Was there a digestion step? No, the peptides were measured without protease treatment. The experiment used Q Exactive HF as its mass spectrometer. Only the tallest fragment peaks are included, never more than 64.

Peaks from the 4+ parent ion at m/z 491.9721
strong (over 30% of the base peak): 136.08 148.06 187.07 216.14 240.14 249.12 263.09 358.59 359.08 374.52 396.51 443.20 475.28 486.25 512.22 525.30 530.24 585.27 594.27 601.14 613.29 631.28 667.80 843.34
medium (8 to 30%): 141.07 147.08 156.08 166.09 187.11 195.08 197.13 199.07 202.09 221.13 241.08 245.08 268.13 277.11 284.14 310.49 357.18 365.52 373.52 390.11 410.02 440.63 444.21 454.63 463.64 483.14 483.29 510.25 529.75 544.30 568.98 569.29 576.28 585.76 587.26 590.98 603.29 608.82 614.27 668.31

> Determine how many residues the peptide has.
The peptide is 17 residues long.

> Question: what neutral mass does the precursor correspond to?
1963.859 Da, the result of (m/z minus 1.00728) times 4.

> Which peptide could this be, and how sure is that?
NRGDSTFESKSYKMADE
Certainty: 0.99

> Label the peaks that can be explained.
136.08 = b2++ | 148.06 = y1 | 156.08 = b3-NH3++ | 187.07 = int AD | 216.14 = int SK | 221.13 = int TF-CO | 245.08 = y2-H2O | 249.12 = int TF | 263.09 = y2 | 396.51 = y10+++ | 443.20 = b4 | 444.21 = b4 isotope | 512.22 = b5-H2O | 529.75 = y9++ | 530.24 = b5 | 585.27 = y10-H2O++ | 585.76 = y10-NH3++ | 594.27 = y10++ | 603.29 = a6 | 613.29 = b6-H2O | 614.27 = b6-NH3 | 631.28 = b6 | 667.80 = y11++ | 668.31 = y11++ isotope | 843.34 = y7

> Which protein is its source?
Fibrinogen alpha chain (FGA, P02671), residues 590 to 606.

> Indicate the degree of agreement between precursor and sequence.
Calculated m/z: 491.9718; error: +0.6 ppm.

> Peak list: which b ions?
b2, b4, b5 and b6.